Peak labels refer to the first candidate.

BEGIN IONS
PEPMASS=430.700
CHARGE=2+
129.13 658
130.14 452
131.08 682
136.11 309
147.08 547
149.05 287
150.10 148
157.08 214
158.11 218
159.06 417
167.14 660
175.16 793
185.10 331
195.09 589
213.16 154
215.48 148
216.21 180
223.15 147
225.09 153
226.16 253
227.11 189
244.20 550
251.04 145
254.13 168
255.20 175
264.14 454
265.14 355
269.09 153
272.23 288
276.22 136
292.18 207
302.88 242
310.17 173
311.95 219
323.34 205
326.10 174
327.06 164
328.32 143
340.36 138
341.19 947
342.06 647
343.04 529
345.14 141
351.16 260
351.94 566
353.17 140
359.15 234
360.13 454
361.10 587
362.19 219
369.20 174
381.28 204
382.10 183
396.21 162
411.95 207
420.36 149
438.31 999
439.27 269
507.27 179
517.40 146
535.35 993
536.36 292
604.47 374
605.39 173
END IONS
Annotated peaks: 438.31 is y4 | 341.19 is y3 | 131.08 is a2 | 129.13 is y1-18 | 351.94 is y6(2+) | 244.20 is y2 | 147.08 is y1 | 159.06 is b2 | 439.27 is y4 M+1 | 226.16 is y2-18 | 507.27 is y5-98
Sequence: ASPS(ph)PPPK 0.98
Calculated monoisotopic mass: 859.3841 Da
Organism: Mus musculus
Order not fixed by the main ion series: A1-S2, P3-S4

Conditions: Taxonomy: Mus musculus. Tandem mass spectra were obtained on Orbitrap Fusion Lumos. Fragment m/z values are accurate only to about 0.5.